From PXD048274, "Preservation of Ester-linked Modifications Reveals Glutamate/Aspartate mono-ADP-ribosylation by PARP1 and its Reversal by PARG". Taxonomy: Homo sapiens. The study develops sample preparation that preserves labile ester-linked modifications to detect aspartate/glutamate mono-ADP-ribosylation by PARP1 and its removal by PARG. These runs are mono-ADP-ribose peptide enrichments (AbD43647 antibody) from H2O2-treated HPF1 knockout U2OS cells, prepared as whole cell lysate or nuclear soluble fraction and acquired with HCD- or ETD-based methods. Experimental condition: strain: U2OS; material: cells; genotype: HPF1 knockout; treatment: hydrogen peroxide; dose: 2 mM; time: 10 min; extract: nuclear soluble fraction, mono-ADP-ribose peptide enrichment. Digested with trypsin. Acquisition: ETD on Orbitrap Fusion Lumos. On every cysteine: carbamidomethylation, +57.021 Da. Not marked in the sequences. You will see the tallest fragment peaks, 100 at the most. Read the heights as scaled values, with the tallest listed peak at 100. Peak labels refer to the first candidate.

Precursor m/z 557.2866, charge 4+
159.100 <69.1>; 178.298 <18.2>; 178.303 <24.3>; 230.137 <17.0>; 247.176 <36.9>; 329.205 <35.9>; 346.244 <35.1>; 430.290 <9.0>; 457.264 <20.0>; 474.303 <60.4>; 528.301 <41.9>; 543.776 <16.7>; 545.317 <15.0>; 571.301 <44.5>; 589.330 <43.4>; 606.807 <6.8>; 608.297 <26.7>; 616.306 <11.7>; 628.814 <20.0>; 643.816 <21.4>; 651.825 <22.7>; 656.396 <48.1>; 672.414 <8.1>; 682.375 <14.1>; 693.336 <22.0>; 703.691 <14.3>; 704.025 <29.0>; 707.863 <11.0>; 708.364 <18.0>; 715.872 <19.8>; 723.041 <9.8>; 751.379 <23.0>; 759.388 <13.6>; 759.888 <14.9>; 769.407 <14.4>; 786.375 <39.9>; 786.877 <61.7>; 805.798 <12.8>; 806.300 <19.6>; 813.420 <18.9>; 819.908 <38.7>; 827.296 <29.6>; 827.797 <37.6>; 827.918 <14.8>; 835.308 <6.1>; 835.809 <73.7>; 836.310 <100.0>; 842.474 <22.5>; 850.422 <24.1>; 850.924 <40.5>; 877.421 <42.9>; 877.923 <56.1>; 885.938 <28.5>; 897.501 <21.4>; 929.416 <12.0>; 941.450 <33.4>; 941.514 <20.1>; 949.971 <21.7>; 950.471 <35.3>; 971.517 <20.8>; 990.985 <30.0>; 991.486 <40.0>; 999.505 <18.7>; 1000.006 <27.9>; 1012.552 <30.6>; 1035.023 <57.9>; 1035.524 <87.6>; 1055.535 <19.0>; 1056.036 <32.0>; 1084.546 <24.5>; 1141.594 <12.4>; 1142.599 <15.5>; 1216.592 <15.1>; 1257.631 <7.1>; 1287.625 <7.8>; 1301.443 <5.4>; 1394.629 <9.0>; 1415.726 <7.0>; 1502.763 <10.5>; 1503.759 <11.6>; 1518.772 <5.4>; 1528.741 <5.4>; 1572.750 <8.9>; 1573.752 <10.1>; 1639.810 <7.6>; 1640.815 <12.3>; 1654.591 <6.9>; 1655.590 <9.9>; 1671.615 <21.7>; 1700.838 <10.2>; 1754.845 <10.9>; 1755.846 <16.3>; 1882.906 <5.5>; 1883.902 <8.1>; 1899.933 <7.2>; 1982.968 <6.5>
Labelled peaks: 159.100 z1+ | 230.137 z2+ | 247.176 c2+ | 329.205 z3+ | 346.244 c3+ | 457.264 z4+ | 474.303 c4+ | 528.301 z5+ | 543.776 z9++ | 571.301 c10++ | 589.330 c5+ | 608.297 z10++ | 628.814 c11++ | 643.816 z11++ | 656.396 z6+ | 672.414 y6+ | 693.336 c12++ | 703.691 z18+++ | 704.025 z18+++ 13C | 707.863 z12++ | 708.364 z12++ 13C | 751.379 z13++ | 786.375 c13++ | 786.877 c13++ 13C | 813.420 c7+ | 819.908 z14++ | 842.474 z7+ | 850.422 c14++ | 850.924 c14++ 13C | 877.421 z15++ | 877.923 z15++ 13C | 885.938 c15++ | 941.450 z16++ | 941.514 c8+ | 949.971 c16++ | 950.471 c16++ 13C | 971.517 z8+ | 990.985 z17++ | 991.486 z17++ 13C | 999.505 c17++ | 1000.006 c17++ 13C | 1012.552 c9+ | 1035.023 c18++ | 1035.524 c18++ 13C | 1141.594 c10+ | 1142.599 c10+ 13C | 1216.592 z10+H+ | 1287.625 z11+H+ | 1415.726 z12+H+ | 1502.763 z13+H+ | 1503.759 z13+H+ 13C | 1639.810 z14+H+ | 1640.815 z14+H+ 13C | 1754.845 z15+H+ | 1755.846 z15+H+ 13C | 1882.906 z16+H+ | 1883.902 z16+H+ 13C
Match: TKVQDHSKAEDEWKAQVAR (high)
Formula: C95H152N30O32
Precursor mass error: -0.7 ppm
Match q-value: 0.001
Precursor neutral mass: 2225.117 Da
Residues whose order the peaks leave open: none